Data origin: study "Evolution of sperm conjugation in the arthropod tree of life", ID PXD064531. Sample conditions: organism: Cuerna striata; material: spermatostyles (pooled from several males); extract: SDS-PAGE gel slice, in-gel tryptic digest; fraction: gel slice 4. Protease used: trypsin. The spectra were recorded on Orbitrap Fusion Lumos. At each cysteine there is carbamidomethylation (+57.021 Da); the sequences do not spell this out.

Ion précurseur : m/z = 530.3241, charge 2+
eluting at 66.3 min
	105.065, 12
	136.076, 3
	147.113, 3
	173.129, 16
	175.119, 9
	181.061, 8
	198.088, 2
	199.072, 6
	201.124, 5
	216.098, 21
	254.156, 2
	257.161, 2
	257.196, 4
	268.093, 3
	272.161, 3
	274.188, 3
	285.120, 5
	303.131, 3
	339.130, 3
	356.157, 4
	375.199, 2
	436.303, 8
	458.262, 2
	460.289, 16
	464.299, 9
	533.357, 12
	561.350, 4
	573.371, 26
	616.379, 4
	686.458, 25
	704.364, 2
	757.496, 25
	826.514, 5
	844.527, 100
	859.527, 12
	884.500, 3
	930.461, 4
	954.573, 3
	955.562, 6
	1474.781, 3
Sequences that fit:
1. TVSTLQAVLK (0.60)
Precursor neutral mass: 1058.634 Da
Marked peaks:
	105.065, 12 "none"
	136.076, 3 "none"
	147.113, 3 "y1"
	173.129, 16 "a2"
	175.119, 9 "none"
	181.061, 8 "none"
	198.088, 2 "none"
	199.072, 6 "none"
	201.124, 5 "b2"
	216.098, 21 "none"
	254.156, 2 "none"
	257.161, 2 "none"
	257.196, 4 "none"
	268.093, 3 "none"
	272.161, 3 "none"
	274.188, 3 "none"
	285.120, 5 "none"
	303.131, 3 "none"
	339.130, 3 "none"
	356.157, 4 "none"
	375.199, 2 "none"
	436.303, 8 "none"
	458.262, 2 "none"
	460.289, 16 "none"
	464.299, 9 "none"
	533.357, 12 "none"
	561.350, 4 "none"
	573.371, 26 "none"
	616.379, 4 "none"
	686.458, 25 "none"
	704.364, 2 "none"
	757.496, 25 "none"
	826.514, 5 "none"
	844.527, 100 "none"
	859.527, 12 "y8"
	884.500, 3 "none"
	930.461, 4 "none"
	954.573, 3 "none"
	955.562, 6 "none"
	1474.781, 3 "none"
Probable second peptide in the scan: SQSALLSVVR (2+, m/z 530.31): y1 175.119, b2 216.098, y2 274.188, b3 303.131, y4 460.289, y5 573.371, y6 686.458, y7 757.496, y8 844.527